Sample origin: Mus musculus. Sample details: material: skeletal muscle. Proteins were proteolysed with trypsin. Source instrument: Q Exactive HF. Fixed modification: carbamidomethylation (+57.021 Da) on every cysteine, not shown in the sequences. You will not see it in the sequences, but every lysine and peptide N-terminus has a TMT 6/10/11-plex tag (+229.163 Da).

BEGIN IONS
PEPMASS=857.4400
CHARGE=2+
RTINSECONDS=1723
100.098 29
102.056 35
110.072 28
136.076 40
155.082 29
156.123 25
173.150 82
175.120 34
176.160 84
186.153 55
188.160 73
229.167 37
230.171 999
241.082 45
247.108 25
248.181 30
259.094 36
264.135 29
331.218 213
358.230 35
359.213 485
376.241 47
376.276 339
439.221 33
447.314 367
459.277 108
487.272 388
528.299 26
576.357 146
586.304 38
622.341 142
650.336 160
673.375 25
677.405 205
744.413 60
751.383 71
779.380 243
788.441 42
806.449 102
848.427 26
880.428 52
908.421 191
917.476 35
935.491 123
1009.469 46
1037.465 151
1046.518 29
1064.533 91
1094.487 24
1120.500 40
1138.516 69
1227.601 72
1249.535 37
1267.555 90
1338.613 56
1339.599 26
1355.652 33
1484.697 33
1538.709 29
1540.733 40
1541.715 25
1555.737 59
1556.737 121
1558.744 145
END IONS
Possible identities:
- EQYEEETEAK (confident, 99%)
Modifications: only the fixed ones | Mass error: +8.4 ppm | Cleavages seen: 9 of 9 | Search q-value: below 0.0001 | Protein match: Myosin-7 (Myh7, Q91Z83) | Precursor neutral mass: 1712.865 Da
Interpreted peaks: 376.276: y1+ | 447.314: y2+ | 576.357: y3+ | 677.405: y4+ | 806.449: y5+ | 935.491: y6+ | 1064.533: y7+ | 1227.601: y8+ | 1355.652: y9+ | 359.213: b1+ | 487.272: b2+ | 650.336: b3+ | 779.380: b4+ | 908.421: b5+ | 1037.465: b6+ | 1138.516: b7+ | 1267.555: b8+ | 788.441: y5-H2O+ | 917.476: y6-H2O+ | 1046.518: y7-H2O+ | 1120.500: b7-H2O+ | 1249.535: b8-H2O+ | 331.218: a1+ | 459.277: a2+ | 622.341: a3+ | 751.383: a4+ | 880.428: a5+ | 1009.469: a6+ | 848.427: p-H2O++ | 241.082: internal EE-H2O | 259.094: internal EE | 102.056: immonium E | 136.076: immonium Y | 230.171: intact tag